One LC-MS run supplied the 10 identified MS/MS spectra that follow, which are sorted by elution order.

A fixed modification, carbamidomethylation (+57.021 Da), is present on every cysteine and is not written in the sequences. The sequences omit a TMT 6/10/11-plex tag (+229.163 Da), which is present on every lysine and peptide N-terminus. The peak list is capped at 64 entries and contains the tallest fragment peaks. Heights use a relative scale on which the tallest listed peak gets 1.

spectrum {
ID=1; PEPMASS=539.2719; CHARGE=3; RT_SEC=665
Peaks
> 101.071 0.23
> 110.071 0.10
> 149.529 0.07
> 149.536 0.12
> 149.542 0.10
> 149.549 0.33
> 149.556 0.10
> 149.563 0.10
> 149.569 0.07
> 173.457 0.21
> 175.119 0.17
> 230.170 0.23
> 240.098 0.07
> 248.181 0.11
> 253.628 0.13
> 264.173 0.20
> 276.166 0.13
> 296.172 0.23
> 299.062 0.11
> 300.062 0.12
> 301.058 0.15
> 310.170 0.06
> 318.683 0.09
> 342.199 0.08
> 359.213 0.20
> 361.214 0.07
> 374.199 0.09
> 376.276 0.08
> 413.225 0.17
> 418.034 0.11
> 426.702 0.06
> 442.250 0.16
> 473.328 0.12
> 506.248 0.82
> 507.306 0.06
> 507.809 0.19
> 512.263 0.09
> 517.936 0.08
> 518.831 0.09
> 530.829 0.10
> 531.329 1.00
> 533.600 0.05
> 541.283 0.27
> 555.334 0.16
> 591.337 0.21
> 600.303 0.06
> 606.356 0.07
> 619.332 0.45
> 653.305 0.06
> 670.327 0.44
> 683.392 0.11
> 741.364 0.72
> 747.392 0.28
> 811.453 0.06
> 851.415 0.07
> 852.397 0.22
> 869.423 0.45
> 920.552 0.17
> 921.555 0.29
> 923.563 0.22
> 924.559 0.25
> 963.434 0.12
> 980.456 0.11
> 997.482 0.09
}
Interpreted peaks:
* 175.12 = y1 +R
* 276.17 = y2 +T
* 413.23 = y3 +H
* 541.28 = y4 +Q
* 670.33 = y5 +E
* 741.36 = y6 +A
* 869.42 = y7 +Q
* 997.48 = y8 +Q
* 359.21 = b1 +E
* 506.25 = b2 +M[Oxidation]
* 619.33 = b3 +I
* 747.39 = b4 +Q
* 653.31 = y5-17
* 851.42 = y7-18
* 852.40 = y7-17
* 426.70 = y7-17^2+
* 980.46 = y8-17
* 442.25 = b2-64
* 555.33 = b3-64
* 683.39 = b4-64
* 811.45 = b5-64
* 591.34 = a3
* 533.60 = precursor-17^3+
* 101.07 = imm Q
* 110.07 = imm H
* 230.17 = whole tag
Ranking:
1. EM[Oxidation]IQQAEQHTR (prob. 0.90)
Modifications: oxidation on M2
Neutral mass: 1614.794 Da

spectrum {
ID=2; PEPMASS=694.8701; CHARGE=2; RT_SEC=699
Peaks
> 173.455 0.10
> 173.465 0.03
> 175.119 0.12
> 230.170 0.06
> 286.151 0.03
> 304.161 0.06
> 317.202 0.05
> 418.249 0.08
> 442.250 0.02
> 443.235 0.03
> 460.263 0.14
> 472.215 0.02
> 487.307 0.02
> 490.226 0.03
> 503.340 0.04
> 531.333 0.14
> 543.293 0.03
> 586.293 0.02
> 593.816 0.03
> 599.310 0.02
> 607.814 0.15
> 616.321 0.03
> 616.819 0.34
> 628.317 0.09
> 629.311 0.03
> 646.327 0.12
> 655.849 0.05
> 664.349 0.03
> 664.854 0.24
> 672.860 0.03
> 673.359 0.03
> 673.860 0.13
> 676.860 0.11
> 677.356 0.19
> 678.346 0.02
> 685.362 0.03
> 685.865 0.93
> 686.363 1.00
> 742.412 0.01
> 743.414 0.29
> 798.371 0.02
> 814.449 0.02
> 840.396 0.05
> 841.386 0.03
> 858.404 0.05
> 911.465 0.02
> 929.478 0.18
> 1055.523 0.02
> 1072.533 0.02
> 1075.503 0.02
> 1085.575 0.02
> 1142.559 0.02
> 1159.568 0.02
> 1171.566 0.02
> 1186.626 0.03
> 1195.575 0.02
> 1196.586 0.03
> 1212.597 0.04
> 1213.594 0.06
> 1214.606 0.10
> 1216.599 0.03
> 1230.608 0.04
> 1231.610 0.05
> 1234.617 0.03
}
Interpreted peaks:
* 175.12 = y1 +R
* 304.16 = y2 +E
* 460.26 = y3 +R
* 646.33 = y5 +AD
* 858.40 = y7 +PD
* 1072.53 = y9 +TL
* 317.20 = b1 +S
* 418.25 = b2 +T
* 531.33 = b3 +L
* 743.41 = b5 +PD
* 814.45 = b6 +A
* 929.48 = b7 +D
* 1085.58 = b8 +R
* 543.29 = b8^2+
* 607.81 = b9^2+ +E
* 286.15 = y2-18
* 442.25 = y3-18
* 443.24 = y3-17
* 628.32 = y5-18
* 840.40 = y7-18
* 841.39 = y7-17
* 911.47 = b7-18
* 503.34 = a3
* 685.87 = precursor-18^2+
* 686.36 = precursor-17^2+
* 472.22 = int. ADRE
* 230.17 = whole tag
Ranking:
1. STLPDADRER (prob. 0.99)
Modifications: only the fixed ones
Neutral mass: 1387.726 Da

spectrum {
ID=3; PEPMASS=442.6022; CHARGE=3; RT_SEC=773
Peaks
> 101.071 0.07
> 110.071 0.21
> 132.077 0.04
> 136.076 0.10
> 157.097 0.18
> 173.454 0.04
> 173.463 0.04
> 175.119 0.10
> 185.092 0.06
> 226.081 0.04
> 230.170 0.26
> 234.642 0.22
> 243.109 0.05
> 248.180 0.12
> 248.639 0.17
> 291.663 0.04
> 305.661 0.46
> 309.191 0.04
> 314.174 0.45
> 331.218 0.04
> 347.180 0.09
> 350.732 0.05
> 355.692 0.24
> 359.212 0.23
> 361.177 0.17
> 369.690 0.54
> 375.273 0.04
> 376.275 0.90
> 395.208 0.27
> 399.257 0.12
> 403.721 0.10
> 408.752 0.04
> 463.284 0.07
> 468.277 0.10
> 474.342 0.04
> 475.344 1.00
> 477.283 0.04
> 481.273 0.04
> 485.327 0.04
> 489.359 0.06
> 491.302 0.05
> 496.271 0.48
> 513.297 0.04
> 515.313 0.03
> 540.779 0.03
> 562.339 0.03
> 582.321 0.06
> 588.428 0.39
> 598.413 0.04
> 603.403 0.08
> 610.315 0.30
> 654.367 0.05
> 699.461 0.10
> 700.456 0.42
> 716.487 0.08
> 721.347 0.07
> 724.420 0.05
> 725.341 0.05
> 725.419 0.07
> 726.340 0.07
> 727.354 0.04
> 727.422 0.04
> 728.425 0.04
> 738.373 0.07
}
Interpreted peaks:
* 376.28 = y1 +K
* 475.34 = y2 +V
* 588.43 = y3 +L
* 716.49 = y4 +Q
* 359.21 = b1 +E
* 496.27 = b2 +H
* 248.64 = b2^2+
* 610.32 = b3 +N
* 305.66 = b3^2+
* 738.37 = b4 +Q
* 369.69 = b4^2+
* 699.46 = y4-17
* 721.35 = b4-17
* 361.18 = b4-17^2+
* 331.22 = a1
* 468.28 = a2
* 582.32 = a3
* 243.11 = int. NQ
* 101.07 = imm Q
* 110.07 = imm H
* 230.17 = whole tag
Ranking:
1. EHNQLVK (prob. 0.99)
Modifications: only the fixed ones
Neutral mass: 1324.785 Da

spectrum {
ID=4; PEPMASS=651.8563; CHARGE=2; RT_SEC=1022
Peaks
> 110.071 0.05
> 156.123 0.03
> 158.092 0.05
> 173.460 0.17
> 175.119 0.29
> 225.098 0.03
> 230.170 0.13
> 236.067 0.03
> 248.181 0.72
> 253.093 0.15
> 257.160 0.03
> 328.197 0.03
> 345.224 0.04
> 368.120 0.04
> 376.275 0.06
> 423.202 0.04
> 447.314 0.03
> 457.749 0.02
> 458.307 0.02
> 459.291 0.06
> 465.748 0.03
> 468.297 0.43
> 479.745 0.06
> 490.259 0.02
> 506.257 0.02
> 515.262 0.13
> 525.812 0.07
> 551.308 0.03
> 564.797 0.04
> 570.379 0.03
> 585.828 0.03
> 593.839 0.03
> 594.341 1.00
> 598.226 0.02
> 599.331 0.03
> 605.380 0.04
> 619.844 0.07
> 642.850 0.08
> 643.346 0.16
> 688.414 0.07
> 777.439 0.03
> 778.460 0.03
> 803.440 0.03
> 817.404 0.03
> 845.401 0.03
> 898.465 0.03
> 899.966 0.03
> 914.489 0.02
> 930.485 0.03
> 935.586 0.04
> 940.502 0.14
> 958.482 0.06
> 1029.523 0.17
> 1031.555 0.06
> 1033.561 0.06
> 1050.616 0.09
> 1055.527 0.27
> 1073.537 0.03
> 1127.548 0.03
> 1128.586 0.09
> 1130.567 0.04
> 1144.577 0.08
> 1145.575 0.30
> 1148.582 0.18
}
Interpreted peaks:
* 175.12 = y1 +R
* 345.22 = y3 +AV
* 458.31 = y4 +L
* 605.38 = y5 +F
* 845.40 = b5
* 423.20 = b5^2+
* 958.48 = b6 +L
* 479.75 = b6^2+
* 1029.52 = b7 +A
* 515.26 = b7^2+
* 1128.59 = b8 +V
* 564.80 = b8^2+
* 158.09 = y1-17
* 257.16 = y2-17
* 328.20 = y3-17
* 688.41 = y6-18
* 803.44 = y7-18
* 940.50 = y8-18
* 506.26 = b7-18^2+
* 817.40 = a5
* 930.49 = a6
* 642.85 = precursor-18^2+
* 643.35 = precursor-17^2+
* 110.07 = imm H
* 230.17 = whole tag
Ranking:
1. DHDTFLAVR (prob. 0.95)
Modifications: only the fixed ones
Neutral mass: 1301.698 Da

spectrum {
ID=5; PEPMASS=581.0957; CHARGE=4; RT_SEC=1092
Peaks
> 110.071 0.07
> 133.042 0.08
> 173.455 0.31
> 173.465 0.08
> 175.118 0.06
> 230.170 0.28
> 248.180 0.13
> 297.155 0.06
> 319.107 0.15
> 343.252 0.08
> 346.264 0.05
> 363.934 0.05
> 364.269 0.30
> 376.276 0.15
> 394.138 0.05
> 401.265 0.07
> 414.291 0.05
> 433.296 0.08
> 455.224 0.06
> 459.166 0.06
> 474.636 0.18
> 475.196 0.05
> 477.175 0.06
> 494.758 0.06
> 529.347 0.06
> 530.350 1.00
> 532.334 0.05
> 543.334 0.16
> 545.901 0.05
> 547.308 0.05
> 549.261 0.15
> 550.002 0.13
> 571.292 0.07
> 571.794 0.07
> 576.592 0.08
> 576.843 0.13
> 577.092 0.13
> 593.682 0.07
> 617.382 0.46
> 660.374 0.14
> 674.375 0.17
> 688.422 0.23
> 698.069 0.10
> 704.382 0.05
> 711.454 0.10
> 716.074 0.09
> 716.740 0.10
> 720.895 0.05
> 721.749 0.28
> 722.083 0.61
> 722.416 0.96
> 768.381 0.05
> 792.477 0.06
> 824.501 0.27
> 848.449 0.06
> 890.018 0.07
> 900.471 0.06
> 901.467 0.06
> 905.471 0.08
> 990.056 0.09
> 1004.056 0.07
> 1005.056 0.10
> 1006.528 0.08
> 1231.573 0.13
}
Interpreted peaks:
* 376.28 = y1 +K
* 545.90 = y3^2+ +KK
* 364.27 = y3^3+
* 711.45 = y6^2+ +SED
* 474.64 = y6^3+
* 824.50 = y8^2+ +PE
* 550.00 = y8^3+
* 890.02 = y9^2+ +M
* 593.68 = y9^3+
* 990.06 = y11^2+ +AE
* 660.37 = y11^3+
* 343.25 = b1 +I
* 414.29 = b2 +A
* 543.33 = b3 +E
* 674.38 = b4 +M
* 900.47 = b6 +PE
* 1231.57 = b9 +SED
* 576.59 = precursor-18^4+
* 576.84 = precursor-17^4+
* 230.17 = whole tag
* 577.09 = precursor-17^4+ isotope
* 901.47 = b6 isotope
Ranking:
1. IAEMPESEDKKK (prob. 0.99)
Modifications: only the fixed ones
Neutral mass: 2320.354 Da

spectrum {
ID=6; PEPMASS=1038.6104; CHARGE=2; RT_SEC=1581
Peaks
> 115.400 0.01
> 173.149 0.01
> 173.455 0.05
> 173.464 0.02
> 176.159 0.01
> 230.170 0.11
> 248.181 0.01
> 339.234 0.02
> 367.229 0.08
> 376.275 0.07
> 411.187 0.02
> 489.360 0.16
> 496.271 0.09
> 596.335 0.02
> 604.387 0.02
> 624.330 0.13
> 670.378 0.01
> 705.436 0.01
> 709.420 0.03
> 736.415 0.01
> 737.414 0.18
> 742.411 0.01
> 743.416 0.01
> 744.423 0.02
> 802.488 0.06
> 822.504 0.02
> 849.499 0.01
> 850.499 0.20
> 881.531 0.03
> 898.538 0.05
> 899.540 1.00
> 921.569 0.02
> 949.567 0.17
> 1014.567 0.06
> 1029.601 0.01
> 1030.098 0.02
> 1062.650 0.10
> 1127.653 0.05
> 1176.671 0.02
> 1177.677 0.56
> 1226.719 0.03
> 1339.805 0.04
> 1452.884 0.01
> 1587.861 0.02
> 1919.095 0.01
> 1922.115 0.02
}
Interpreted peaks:
* 376.28 = y1 +K
* 489.36 = y2 +L
* 604.39 = y3 +D
* 705.44 = y4 +T
* 802.49 = y5 +P
* 899.54 = y6 +P
* 1014.57 = y7 +D
* 1127.65 = y8 +L
* 1226.72 = y9 +V
* 1339.81 = y10 +L
* 1452.88 = y11 +I
* 367.23 = b1 +H
* 496.27 = b2 +E
* 624.33 = b3 +Q
* 737.41 = b4 +I
* 850.50 = b5 +L
* 949.57 = b6 +V
* 1062.65 = b7 +L
* 1177.68 = b8 +D
* 1587.86 = b12
* 881.53 = y6-18
* 339.23 = a1
* 596.34 = a3
* 709.42 = a4
* 822.50 = a5
* 921.57 = a6
* 1029.60 = precursor-18^2+
* 1030.10 = precursor-17^2+
* 411.19 = int. DPPT
* 230.17 = whole tag
Ranking:
1. HEQILVLDPPTDLK (prob. 0.99)
Modifications: only the fixed ones
Neutral mass: 2075.206 Da

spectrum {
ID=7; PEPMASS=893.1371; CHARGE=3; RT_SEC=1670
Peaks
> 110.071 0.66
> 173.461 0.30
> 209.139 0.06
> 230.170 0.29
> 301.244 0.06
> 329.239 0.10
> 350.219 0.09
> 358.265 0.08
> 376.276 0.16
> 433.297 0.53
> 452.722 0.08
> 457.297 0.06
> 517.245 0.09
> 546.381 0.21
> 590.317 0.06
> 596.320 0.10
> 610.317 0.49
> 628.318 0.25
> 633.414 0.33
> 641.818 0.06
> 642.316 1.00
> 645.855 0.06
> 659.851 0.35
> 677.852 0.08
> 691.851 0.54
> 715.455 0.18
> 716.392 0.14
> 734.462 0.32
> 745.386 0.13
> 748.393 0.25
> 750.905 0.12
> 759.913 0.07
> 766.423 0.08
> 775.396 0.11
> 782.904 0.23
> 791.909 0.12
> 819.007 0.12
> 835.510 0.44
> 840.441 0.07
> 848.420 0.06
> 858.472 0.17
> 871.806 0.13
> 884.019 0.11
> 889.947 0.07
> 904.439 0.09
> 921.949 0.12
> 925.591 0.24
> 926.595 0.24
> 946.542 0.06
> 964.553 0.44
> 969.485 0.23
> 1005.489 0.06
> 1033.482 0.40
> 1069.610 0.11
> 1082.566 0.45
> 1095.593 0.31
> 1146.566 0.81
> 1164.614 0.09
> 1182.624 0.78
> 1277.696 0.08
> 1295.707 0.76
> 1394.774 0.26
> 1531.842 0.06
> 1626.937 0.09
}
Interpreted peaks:
* 376.28 = y1 +K
* 433.30 = y2 +G
* 546.38 = y3 +I
* 633.41 = y4 +S
* 734.46 = y5 +T
* 835.51 = y6 +T
* 964.55 = y7 +E
* 1095.59 = y8 +M
* 1182.62 = y9 +S
* 1295.71 = y10 +I
* 1394.77 = y11 +V
* 1531.84 = y12 +H
* 766.42 = y12^2+
* 590.32 = b3 +M[Oxidation]VN
* 775.40 = b5 +GQ
* 904.44 = b6 +E
* 1033.48 = b7 +E
* 1146.57 = b8 +L
* 642.32 = b9^2+ +H
* 691.85 = b10^2+ +V
* 748.39 = b11^2+ +I
* 791.91 = b12^2+ +S
* 921.95 = b14^2+ +ME
* 358.27 = y1-18
* 946.54 = y7-18
* 1164.61 = y9-18
* 1277.70 = y10-18
* 840.44 = b6-64
* 969.49 = b7-64
* 1082.57 = b8-64
* 782.90 = b12-18^2+
* 848.42 = b13-18^2+
* 1005.49 = a7
* 871.81 = precursor-64^3+
* 350.22 = int. LHV
* 110.07 = imm H
* 230.17 = whole tag
Ranking:
1. M[Oxidation]VNGQEELHVISMETTSIGK (prob. 0.99)
Modifications: oxidation on M1
Neutral mass: 2676.389 Da
Probably mixed in: VQQCIPLPLKE [z=2] - b2 457.30, y4 715.46, b4 745.39, b5 858.47, y6 925.59

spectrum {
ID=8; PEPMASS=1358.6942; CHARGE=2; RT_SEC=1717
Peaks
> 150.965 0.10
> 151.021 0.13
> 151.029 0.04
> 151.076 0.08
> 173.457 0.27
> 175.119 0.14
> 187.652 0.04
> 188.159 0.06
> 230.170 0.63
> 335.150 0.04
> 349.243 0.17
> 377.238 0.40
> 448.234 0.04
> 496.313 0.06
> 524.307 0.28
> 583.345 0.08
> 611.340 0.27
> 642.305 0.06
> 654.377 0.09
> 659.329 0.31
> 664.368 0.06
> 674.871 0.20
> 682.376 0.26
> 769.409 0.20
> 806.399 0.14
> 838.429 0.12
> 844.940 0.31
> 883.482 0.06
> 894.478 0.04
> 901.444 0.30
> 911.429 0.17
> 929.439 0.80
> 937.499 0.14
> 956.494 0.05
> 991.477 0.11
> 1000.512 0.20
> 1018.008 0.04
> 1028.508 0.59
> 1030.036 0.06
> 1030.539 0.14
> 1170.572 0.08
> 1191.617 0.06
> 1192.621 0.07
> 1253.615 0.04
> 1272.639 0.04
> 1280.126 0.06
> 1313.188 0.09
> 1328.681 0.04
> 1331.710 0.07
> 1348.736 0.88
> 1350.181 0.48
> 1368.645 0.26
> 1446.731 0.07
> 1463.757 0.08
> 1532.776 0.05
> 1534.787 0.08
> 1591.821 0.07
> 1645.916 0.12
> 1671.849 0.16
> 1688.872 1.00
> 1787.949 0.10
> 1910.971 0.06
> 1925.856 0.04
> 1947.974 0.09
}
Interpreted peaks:
* 175.12 = y1 +R
* 335.15 = y2 +C
* 448.23 = y3 +L
* 659.33 = y5 +PN
* 806.40 = y6 +F
* 991.48 = y8 +GQ
* 1348.74 = y9 +K
* 1463.76 = y10 +D
* 1534.79 = y11 +A
* 1591.82 = y12 +G
* 1688.87 = y13 +P
* 844.94 = y13^2+
* 1787.95 = y14 +V
* 894.48 = y14^2+
* 1947.97 = y15 +C
* 1018.01 = y16^2+ +S
* 1170.57 = y19^2+ +FSA
* 377.24 = b1 +F
* 524.31 = b2 +F
* 611.34 = b3 +S
* 682.38 = b4 +A
* 769.41 = b5 +S
* 929.44 = b6 +C
* 1028.51 = b7 +V
* 1253.62 = b10 +PGA
* 1368.65 = b11 +D
* 1910.97 = b14 +KGQ
* 1191.62 = b18^2+
* 642.31 = y5-17
* 1331.71 = y9-17
* 1446.73 = y10-17
* 1671.85 = y13-17
* 664.37 = b4-18
* 911.43 = b6-18
* 349.24 = a1
* 496.31 = a2
* 583.35 = a3
* 654.38 = a4
* 901.44 = a6
* 1000.51 = a7
* 1350.18 = precursor-17^2+
* 230.17 = whole tag
Ranking:
1. FFSASCVPGADKGQFPNLCR (prob. 0.99)
Modifications: only the fixed ones
Neutral mass: 2715.374 Da

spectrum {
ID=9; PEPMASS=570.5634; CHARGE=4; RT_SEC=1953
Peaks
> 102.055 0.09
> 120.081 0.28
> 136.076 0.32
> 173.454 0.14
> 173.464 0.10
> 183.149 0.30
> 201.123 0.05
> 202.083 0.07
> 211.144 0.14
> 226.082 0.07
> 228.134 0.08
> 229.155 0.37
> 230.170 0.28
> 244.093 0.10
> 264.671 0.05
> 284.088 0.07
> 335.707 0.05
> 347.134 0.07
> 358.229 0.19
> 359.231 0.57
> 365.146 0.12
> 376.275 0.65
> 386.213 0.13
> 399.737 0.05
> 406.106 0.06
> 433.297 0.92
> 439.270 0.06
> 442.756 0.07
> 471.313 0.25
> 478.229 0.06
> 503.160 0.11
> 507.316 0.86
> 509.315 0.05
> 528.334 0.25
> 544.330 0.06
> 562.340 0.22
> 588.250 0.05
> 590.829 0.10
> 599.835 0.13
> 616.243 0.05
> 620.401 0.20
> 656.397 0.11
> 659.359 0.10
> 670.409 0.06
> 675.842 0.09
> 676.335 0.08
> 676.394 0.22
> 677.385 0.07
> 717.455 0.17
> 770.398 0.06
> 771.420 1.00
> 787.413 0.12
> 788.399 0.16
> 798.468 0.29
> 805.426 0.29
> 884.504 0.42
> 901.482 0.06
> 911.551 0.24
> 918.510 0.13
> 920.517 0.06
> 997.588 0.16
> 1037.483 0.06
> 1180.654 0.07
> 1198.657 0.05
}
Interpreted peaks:
* 376.28 = y1 +K
* 433.30 = y2 +G
* 562.34 = y3 +E
* 805.43 = y5 +EN
* 918.51 = y6 +I
* 358.23 = b1 +Q
* 471.31 = b2 +L
* 528.33 = b3 +G
* 656.40 = b4 +Q
* 771.42 = b5 +D
* 884.50 = b6 +L
* 997.59 = b7 +L
* 1198.66 = b9 +NS
* 544.33 = y3-18
* 659.36 = y4-17
* 787.41 = y5-18
* 788.40 = y5-17
* 901.48 = y6-17
* 1180.65 = b9-18
* 202.08 = int. NS
* 228.13 = int. LN
* 244.09 = int. QD
* 347.13 = int. NSY-18
* 365.15 = int. NSY
* 478.23 = int. LNSY
* 102.06 = imm E
* 136.08 = imm Y
* 230.17 = whole tag
Ranking:
1. QLGQDLLNSYIENEGK (prob. 0.99)
Modifications: only the fixed ones
Neutral mass: 2278.224 Da

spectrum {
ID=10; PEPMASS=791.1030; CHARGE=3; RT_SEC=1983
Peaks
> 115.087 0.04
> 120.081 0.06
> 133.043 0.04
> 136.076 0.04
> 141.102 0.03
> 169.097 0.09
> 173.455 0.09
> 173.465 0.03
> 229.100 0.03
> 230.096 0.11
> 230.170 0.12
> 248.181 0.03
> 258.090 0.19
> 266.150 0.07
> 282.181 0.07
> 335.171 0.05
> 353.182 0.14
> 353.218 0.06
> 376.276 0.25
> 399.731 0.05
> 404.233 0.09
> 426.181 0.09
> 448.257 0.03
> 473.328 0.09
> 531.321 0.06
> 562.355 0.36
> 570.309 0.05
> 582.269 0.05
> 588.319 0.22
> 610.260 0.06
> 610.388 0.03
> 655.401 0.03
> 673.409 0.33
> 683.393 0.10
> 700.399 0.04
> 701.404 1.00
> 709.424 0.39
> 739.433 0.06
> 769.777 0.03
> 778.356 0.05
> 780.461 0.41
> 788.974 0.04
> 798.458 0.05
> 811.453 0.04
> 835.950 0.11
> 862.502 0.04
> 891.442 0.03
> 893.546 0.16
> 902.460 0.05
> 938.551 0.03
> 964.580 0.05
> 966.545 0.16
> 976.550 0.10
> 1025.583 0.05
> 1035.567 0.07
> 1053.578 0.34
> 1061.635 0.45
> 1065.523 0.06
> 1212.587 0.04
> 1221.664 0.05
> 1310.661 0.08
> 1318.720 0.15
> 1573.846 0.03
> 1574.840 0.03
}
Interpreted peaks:
* 376.28 = y1 +K
* 562.36 = y2 +W
* 709.42 = y3 +F
* 780.46 = y4 +A
* 893.55 = y5 +L
* 964.58 = y6 +A
* 1061.64 = y7 +P
* 531.32 = y7^2+
* 1221.66 = y8 +C
* 1318.72 = y9 +P
* 1573.85 = y12 +PAS
* 835.95 = y13^2+ +P
* 404.23 = b2 +SS
* 588.32 = b4 +PS
* 701.40 = b5 +L
* 798.46 = b6 +P
* 966.55 = b8 +PA
* 1053.58 = b9 +S
* 1310.66 = b11 +PC
* 570.31 = b4-18
* 683.39 = b5-18
* 1035.57 = b9-18
* 673.41 = a5
* 938.55 = a8
* 1025.58 = a9
* 141.10 = int. PA-28
* 169.10 = int. PA
* 230.10 = int. PC-28
* 258.09 = int. PC
* 266.15 = int. PPA
* 282.18 = int. PAL
* 353.18 = int. PPAS
* 353.22 = int. PALA
* 426.18 = int. PCPA
* 120.08 = imm F
* 133.04 = imm C(cam)
* 230.17 = whole tag
* 1574.84 = y12 isotope
Ranking:
1. SSPSLPPASPCPALAFWK (prob. 0.99)
Modifications: only the fixed ones
Neutral mass: 2370.287 Da

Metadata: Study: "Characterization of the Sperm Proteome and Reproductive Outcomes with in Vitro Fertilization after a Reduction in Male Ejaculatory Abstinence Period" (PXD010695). The material is from Homo sapiens. Recorded for this sample: material: sperm from semen; clinical group: normal. Proteins were proteolysed with trypsin. Instrument: Orbitrap Fusion, HCD.